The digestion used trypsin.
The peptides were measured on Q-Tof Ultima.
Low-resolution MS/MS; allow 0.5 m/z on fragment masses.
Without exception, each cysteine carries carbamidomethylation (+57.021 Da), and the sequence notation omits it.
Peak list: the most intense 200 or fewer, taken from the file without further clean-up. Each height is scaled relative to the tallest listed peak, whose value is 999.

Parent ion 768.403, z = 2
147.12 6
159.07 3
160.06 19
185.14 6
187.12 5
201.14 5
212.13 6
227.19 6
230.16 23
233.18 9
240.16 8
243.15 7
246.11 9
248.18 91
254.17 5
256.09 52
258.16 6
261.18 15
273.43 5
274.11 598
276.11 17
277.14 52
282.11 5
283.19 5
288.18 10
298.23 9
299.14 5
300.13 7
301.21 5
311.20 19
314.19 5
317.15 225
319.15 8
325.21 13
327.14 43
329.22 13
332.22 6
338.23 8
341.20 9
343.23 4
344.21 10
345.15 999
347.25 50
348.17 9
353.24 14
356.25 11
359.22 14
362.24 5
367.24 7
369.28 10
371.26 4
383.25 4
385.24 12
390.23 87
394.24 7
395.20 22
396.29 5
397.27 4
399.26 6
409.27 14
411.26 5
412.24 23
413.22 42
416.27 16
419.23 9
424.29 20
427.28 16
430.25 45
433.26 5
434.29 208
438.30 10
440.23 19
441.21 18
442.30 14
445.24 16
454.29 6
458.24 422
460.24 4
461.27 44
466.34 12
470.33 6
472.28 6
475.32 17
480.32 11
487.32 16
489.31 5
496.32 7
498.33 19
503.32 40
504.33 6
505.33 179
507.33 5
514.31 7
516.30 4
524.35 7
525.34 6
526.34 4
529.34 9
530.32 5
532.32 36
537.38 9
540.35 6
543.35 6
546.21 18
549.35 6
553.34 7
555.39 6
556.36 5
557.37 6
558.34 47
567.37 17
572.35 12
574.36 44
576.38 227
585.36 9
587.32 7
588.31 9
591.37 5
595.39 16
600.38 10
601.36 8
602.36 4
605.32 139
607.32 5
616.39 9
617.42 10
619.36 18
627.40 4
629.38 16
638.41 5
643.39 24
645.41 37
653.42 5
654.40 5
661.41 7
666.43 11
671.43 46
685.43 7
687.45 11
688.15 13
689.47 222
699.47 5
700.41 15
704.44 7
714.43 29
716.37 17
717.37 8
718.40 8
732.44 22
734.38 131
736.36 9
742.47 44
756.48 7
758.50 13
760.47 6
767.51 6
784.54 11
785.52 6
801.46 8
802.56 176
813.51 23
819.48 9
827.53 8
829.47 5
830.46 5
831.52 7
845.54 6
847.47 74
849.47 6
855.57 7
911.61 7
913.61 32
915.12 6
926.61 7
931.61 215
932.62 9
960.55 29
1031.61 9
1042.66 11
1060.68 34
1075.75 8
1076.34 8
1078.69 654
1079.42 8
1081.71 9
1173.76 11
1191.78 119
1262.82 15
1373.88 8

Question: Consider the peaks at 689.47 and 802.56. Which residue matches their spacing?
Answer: For a gap of 113.09, the match is leucine or isoleucine (L/I), with residue mass 113.08.

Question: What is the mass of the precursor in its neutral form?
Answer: From (m/z − 1.00728) × 2 we get 1534.791 Da.

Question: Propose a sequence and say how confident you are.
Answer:
1. (+27.99)-MNAIFEIIAASVTK (prob. 90%)

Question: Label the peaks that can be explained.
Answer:
m/z 248.18: y2
m/z 347.25: y3
m/z 434.29: y4
m/z 505.33: y5
m/z 576.38: y6
m/z 689.47: y7
m/z 802.56: y8
m/z 931.61: y9
m/z 1078.69: y10
m/z 1191.78: y11
m/z 274.11: b2
m/z 345.15: b3
m/z 458.24: b4
m/z 605.32: b5
m/z 734.38: b6
m/z 847.47: b7
m/z 960.55: b8
m/z 230.16: y2-H2O
m/z 558.34: y6-H2O
m/z 671.43: y7-H2O
m/z 913.61: y9-H2O
m/z 1060.68: y10-H2O
m/z 256.09: b2-H2O
m/z 327.14: b3-H2O
m/z 317.15: a3
m/z 430.25: a4
m/z 932.62: y9 isotope

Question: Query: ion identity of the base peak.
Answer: What appears at m/z 345.15 is b3, namely the first 3 residues (MNA), charge 1+.